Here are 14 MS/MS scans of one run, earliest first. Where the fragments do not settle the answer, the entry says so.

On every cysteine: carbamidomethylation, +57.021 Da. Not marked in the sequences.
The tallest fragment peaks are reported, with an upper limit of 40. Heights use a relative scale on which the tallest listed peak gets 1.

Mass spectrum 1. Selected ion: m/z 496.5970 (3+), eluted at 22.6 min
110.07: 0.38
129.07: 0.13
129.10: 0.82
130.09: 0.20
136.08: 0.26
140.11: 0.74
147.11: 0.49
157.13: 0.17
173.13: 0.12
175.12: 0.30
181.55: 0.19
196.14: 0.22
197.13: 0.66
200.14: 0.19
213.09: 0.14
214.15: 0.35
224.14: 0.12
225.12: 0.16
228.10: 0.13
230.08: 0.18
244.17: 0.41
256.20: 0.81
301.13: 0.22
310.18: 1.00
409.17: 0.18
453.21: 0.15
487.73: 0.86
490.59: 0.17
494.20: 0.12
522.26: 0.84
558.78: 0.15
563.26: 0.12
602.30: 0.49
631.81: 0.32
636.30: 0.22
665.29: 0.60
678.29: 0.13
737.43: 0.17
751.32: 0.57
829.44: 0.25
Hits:
  K(prop)VSSAEGAAKEEPK as its M+1 isotope 0.40
Annotation:
129.10 → y(1)-H2O
256.20 → a(2)
147.11 → y(1)
602.30 → y(12)++
244.17 → y(2)
829.44 → y(8)
130.09 → y(1)-NH3
157.13 → a(1)
490.59 → prec-NH3+++
558.78 → y(11)++

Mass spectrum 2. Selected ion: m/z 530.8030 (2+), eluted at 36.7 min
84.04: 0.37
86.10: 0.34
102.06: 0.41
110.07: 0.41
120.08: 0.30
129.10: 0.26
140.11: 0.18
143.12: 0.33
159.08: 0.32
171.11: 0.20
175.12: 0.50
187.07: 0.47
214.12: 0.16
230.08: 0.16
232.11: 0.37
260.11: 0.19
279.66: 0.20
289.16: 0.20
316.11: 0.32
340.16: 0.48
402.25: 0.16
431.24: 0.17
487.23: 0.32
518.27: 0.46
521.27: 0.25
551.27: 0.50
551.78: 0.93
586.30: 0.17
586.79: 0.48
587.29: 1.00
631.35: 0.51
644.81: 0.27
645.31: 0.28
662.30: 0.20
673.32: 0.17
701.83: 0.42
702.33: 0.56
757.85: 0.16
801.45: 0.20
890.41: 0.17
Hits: no peptide assigned

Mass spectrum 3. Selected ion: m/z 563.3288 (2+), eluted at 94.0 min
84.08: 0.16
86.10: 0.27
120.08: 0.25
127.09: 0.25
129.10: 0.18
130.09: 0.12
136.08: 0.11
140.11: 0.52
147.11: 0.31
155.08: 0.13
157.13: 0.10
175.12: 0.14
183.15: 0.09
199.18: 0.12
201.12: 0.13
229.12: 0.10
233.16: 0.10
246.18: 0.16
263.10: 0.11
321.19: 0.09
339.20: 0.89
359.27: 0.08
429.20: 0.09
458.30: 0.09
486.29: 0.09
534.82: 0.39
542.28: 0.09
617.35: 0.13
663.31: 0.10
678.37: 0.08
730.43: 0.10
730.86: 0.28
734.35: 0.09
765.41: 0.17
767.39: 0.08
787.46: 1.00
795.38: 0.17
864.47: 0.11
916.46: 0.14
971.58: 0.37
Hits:
  GPK(prop)GLEELVK 0.90
Theoretical neutral mass: 1124.6441 Da
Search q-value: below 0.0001
Annotation:
787.46 → y(7)
339.20 → b(3)
534.82 → y(9)++
971.58 → y(8)
147.11 → y(1)
86.10 → imm(L/I)
127.09 → a(2)
129.10 → y(1)-H2O
84.08 → imm(K-NH3)
246.18 → y(2)
617.35 → y(5)
155.08 → b(2)
130.09 → y(1)-NH3
730.43 → y(6)
321.19 → b(3)-H2O
429.20 → internal GLEE
486.29 → y(8)++
767.39 → b(7)
359.27 → y(3)

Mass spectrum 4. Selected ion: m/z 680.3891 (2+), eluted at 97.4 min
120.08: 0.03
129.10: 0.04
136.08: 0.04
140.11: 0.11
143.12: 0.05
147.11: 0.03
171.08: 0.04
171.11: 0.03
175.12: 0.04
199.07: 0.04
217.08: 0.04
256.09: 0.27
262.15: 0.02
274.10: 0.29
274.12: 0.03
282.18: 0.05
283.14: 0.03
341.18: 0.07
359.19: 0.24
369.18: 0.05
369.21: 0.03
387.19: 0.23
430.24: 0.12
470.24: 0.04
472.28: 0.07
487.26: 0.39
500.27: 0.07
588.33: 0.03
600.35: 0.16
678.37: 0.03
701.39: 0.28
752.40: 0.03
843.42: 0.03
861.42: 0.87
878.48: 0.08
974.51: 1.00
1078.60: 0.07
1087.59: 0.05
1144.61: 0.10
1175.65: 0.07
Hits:
  K(prop)PSISITTESLK 0.40
Annotation:
878.48 → y(8)
1175.65 → y(11)
1078.60 → y(10)
282.18 → b(2)
129.10 → y(1)-H2O
147.11 → y(1)
588.33 → y(11)++
369.21 → b(3)
678.37 → y(6)

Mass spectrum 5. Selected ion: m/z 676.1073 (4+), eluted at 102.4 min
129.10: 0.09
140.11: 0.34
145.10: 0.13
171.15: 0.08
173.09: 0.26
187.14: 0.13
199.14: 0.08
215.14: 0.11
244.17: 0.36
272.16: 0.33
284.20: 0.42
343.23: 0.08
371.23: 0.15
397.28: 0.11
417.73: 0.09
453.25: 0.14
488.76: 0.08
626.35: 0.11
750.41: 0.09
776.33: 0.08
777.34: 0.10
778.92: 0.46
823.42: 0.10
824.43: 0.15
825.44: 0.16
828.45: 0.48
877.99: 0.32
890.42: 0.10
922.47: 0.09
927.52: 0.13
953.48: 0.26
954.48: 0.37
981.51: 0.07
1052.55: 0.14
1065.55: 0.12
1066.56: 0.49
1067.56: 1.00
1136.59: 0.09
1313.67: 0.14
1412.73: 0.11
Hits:
  LEHAAK(prop)QAAASATQTIAAAQHAASTPK as its M+1 isotope 0.40
Annotation:
244.17 → y(2)
1052.55 → y(11)
453.25 → b(8)++
215.14 → a(2)
417.73 → b(7)++
129.10 → y(1)-H2O
488.76 → b(9)++
981.51 → y(10)

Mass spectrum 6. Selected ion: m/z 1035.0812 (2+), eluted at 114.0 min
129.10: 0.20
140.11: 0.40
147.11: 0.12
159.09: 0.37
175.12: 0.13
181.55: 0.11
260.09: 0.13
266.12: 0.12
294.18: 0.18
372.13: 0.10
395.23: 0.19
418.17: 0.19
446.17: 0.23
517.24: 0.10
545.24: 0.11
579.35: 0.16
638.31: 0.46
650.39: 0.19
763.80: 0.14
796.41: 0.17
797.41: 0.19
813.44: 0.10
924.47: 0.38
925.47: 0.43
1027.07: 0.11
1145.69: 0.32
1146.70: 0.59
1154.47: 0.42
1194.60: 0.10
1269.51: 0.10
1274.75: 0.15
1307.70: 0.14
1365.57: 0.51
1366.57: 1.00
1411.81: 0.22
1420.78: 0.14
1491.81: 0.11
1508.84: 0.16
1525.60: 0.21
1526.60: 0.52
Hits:
  AFGQAK(prop)HQPTAIIAK(prop)TFK 0.30
Annotation:
925.47 → b(8) isotope
924.47 → b(8)
1145.69 → y(10)
129.10 → y(1)-H2O
395.23 → y(3)
650.39 → y(5)
294.18 → y(2)
796.41 → b(7)
579.35 → y(4)
147.11 → y(1)

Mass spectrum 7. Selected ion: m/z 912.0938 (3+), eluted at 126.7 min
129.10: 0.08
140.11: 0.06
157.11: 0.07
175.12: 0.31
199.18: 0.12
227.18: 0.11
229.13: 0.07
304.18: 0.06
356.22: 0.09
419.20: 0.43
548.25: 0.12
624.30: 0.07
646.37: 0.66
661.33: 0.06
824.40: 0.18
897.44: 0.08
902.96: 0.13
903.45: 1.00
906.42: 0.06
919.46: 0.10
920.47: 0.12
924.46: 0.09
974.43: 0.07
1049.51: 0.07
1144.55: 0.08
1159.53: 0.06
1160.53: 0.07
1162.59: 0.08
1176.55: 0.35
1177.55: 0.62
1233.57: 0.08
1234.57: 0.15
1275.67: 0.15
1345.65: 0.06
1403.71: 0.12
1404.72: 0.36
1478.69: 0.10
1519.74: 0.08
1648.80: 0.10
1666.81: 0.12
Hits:
  GRQYPWGVAEVEN(deam)GEHCDFTILR 0.55
Annotation:
175.12 → y(1)
924.46 → y(7)
1144.55 → b(10)
624.30 → y(10)++
157.11 → y(1)-H2O
906.42 → prec-NH3+++

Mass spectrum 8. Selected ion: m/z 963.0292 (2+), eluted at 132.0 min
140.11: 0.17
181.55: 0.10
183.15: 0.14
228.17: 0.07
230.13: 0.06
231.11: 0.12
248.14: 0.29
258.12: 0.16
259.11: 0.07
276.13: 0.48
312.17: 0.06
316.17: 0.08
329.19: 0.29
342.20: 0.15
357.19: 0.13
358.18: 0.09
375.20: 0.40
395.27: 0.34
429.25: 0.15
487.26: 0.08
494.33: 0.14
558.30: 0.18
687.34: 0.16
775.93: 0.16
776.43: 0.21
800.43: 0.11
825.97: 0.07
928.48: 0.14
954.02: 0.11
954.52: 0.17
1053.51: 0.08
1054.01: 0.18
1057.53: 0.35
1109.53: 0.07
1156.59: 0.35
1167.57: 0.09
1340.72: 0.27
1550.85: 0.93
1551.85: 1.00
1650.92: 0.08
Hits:
  QFVPIK(prop)VEQIEAGTPGR 0.90
Theoretical neutral mass: 1924.0418 Da
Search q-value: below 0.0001
Annotation:
1551.85 → y(14) isotope
1550.85 → y(14)
276.13 → b(2)
375.20 → b(3)
1156.59 → y(11)
1057.53 → y(10)
395.27 → internal PIK(prop)
329.19 → y(3)
248.14 → a(2)
1340.72 → y(12)
776.43 → y(14)++ isotope
558.30 → y(6)
954.52 → prec-NH3++
258.12 → b(2)-H2O
775.93 → y(14)++
687.34 → y(7)
494.33 → internal VPIK(prop)
928.48 → y(9)
357.19 → b(3)-H2O
954.02 → prec-H2O++
800.43 → y(8)
358.18 → b(3)-NH3
487.26 → y(5)
259.11 → b(2)-NH3
312.17 → y(3)-NH3

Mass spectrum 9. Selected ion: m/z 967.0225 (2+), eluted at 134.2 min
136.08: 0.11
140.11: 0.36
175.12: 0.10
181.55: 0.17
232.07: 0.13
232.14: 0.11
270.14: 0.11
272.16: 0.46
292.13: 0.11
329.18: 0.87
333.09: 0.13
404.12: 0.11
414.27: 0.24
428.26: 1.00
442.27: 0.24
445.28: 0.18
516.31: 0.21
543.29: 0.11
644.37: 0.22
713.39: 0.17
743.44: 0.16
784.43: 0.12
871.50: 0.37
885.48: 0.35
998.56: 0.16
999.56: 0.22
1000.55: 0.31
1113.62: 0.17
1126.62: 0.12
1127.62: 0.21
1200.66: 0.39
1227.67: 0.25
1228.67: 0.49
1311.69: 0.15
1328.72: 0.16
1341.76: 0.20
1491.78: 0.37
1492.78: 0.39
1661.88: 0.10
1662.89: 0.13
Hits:
  SK(prop)GIYQSLEGAVQAGQLK 0.90
Theoretical neutral mass: 1932.0316 Da
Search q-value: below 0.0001
Annotation:
329.18 → b(3)
272.16 → b(2)
1492.78 → y(14) isotope
1200.66 → y(12)
1491.78 → y(14)
871.50 → y(9)
1000.55 → y(10)
414.27 → a(4)
442.27 → b(4)
644.37 → y(6)
516.31 → y(5)
445.28 → y(4)
1113.62 → y(11)
1328.72 → y(13)
743.44 → y(7)
1311.69 → y(13)-NH3
1662.89 → y(16) isotope
292.13 → internal YQ
136.08 → imm(Y)
1661.88 → y(16)

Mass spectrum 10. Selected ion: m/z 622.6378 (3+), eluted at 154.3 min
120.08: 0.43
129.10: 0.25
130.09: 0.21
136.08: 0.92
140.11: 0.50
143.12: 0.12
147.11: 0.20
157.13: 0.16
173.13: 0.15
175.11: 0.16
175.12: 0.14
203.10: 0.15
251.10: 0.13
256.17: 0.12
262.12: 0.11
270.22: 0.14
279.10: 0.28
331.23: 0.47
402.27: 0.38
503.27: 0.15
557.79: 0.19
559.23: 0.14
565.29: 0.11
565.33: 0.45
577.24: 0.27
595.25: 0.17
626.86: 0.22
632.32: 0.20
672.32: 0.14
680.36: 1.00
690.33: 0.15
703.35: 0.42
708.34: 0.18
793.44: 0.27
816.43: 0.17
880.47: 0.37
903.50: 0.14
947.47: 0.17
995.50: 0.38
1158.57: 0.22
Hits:
  TTGFGMIYDSLDYAK(prop)K 0.90
Theoretical neutral mass: 1864.8917 Da
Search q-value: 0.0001
Annotation:
680.36 → y(5)
136.08 → imm(Y)
331.23 → y(2)
565.33 → y(4)
120.08 → imm(F)
995.50 → y(8)
402.27 → y(3)
880.47 → y(7)
279.10 → internal YD
577.24 → b(6)-H2O
793.44 → y(6)
129.10 → y(1)-H2O
1158.57 → y(9)
130.09 → y(1)-NH3
147.11 → y(1)
708.34 → b(7)
595.25 → b(6)
175.11 → a(2)
203.10 → b(2)
690.33 → b(7)-H2O
251.10 → internal YD-CO
256.17 → internal AK(prop)
262.12 → internal GFG

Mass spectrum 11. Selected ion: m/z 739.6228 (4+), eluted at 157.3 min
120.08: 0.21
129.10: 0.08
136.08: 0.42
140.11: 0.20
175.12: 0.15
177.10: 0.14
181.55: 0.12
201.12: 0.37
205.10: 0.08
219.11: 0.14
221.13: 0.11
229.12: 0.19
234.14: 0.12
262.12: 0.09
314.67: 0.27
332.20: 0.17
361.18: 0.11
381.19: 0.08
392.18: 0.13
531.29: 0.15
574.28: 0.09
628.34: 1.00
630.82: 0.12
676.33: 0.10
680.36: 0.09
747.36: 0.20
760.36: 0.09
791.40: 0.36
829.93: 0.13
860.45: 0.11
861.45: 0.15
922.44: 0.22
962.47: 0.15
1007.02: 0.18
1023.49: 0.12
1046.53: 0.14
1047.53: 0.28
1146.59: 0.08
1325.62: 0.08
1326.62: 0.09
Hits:
  GFGFVTFADPASVDK(prop)VLGQPHHELDSK as its M+1 isotope 0.40
Annotation:
120.08 → imm(F)
1007.02 → y(18)++
962.47 → y(8)
177.10 → a(2)
829.93 → y(14)++
630.82 → y(11)++
234.14 → y(2)
262.12 → b(3)
574.28 → y(10)++
680.36 → y(12)++
129.10 → y(1)-H2O
205.10 → b(2)

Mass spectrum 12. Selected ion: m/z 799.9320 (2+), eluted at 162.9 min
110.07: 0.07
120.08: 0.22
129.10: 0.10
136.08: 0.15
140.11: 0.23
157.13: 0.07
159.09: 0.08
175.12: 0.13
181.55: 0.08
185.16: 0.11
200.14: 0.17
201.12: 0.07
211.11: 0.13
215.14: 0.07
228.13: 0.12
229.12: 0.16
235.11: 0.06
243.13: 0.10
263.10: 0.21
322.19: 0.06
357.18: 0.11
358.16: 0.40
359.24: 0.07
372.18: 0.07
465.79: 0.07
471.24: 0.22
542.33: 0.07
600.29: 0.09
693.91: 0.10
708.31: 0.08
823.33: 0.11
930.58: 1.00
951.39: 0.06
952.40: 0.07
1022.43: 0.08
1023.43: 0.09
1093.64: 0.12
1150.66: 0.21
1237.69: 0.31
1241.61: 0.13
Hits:
  FDVSGYPTLK(prop)IFR 0.85
Theoretical neutral mass: 1597.8504 Da
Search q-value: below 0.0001
Annotation:
930.58 → y(7)
1237.69 → y(10)
120.08 → imm(F)
1150.66 → y(9)
263.10 → b(2)
136.08 → imm(Y)
175.12 → y(1)
1093.64 → y(8)
465.79 → y(7)++
215.14 → internal TL
322.19 → y(2)
235.11 → a(2)

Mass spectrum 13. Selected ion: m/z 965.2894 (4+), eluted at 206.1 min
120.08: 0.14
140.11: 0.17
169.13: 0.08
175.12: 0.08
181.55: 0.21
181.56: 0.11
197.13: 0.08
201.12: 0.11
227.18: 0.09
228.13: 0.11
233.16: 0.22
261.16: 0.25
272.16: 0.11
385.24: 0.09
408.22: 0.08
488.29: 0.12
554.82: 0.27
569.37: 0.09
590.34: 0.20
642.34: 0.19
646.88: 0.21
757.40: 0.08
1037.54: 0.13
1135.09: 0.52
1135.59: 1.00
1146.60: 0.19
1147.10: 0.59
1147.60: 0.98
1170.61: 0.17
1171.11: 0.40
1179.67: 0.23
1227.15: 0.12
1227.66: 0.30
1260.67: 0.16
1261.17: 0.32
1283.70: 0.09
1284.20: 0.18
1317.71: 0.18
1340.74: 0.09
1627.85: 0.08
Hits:
  TVALK(prop)GPVTNAAILLAPVSMLSSDFRPSLPLPHFNK 0.40
Annotation:
1135.59 → y(20)++ isotope
1135.09 → y(20)++
1171.11 → y(21)++ isotope
1227.66 → y(22)++ isotope
554.82 → b(11)++
261.16 → y(2)
1179.67 → b(12)
646.88 → b(13)++
590.34 → b(12)++
642.34 → y(5)
1284.20 → y(23)++ isotope
1170.61 → y(21)++
120.08 → imm(F)
1227.15 → y(22)++
272.16 → b(3)
201.12 → b(2)
569.37 → b(5)
385.24 → b(4)
1283.70 → y(23)++
408.22 → y(3)

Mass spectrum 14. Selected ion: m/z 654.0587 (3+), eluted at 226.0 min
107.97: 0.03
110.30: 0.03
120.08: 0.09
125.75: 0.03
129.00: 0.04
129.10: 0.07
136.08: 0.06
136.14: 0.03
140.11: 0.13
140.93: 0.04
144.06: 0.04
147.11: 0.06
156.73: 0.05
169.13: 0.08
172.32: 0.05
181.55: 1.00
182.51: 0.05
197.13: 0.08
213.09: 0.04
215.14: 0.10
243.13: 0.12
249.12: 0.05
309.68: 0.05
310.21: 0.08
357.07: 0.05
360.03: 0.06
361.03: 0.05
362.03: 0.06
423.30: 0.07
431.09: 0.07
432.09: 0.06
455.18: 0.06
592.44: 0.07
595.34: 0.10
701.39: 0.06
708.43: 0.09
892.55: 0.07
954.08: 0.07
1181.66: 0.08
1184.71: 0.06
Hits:
  ELLPVLISAMK(prop)IFVTTK as its M+1 isotope 0.40
Annotation:
243.13 → b(2)
215.14 → a(2)
595.34 → y(5)
708.43 → y(6)
120.08 → imm(F)
310.21 → internal LPV
1181.66 → y(10)
892.55 → y(7)
423.30 → internal LLPV
129.10 → y(1)-H2O
147.11 → y(1)

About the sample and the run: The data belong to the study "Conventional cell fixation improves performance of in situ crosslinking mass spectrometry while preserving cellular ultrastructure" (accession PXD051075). Species listed for the study: Escherichia coli and Homo sapiens. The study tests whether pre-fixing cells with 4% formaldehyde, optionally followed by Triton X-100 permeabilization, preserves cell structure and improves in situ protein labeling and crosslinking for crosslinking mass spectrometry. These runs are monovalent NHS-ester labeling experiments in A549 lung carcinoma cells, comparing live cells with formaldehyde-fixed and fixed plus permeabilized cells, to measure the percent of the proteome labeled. Recorded for this sample: strain: A549; material: cells; treatment: 4% formaldehyde fixation; dose: 1 mM labeling reagent; time: 30 min labeling; medium: Ham's F-12K with 10% FBS. Peptides were produced with trypsin as the protease. Mass spectrometer Orbitrap Eclipse, fragmentation HCD.